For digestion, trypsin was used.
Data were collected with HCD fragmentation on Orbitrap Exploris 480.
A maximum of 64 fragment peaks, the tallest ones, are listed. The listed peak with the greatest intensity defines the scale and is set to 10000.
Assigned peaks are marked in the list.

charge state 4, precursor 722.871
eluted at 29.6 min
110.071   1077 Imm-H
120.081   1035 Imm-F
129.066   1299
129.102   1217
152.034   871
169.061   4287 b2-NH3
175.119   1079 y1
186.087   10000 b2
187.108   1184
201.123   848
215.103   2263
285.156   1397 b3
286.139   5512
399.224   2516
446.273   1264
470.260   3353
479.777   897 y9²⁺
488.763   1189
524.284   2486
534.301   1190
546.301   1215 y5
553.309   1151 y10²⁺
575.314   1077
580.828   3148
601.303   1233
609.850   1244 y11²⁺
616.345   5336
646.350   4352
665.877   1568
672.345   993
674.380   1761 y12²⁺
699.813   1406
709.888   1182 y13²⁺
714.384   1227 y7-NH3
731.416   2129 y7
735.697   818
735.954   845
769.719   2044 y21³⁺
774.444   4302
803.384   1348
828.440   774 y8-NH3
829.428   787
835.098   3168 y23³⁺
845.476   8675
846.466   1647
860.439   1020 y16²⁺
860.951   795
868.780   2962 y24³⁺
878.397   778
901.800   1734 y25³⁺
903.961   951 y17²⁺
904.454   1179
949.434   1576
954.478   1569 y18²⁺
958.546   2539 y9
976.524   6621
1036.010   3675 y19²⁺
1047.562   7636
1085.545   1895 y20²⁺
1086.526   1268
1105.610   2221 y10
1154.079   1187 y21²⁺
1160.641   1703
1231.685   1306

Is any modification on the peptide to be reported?
No modification to report.

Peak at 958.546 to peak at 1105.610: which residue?
Subtraction gives 147.064, which matches the residue mass of phenylalanine (F) (147.068).

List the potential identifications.
GQVTPVHVYTSGDEAELFLNGKSQGVR
Estimated confidence: 99%
Looks chimeric with: DVALAMAKAEGLTR, charge 2, m/z 723.40; its peaks: b2 at 215.10, b3 at 286.14, b4 at 399.22, y4 at 446.27, b5 at 470.26, y5 at 575.31, b6 at 601.30, y6 at 646.35, y7 at 774.44, y9 at 976.52, y10 at 1047.56, y11 at 1160.64, y12 at 1231.69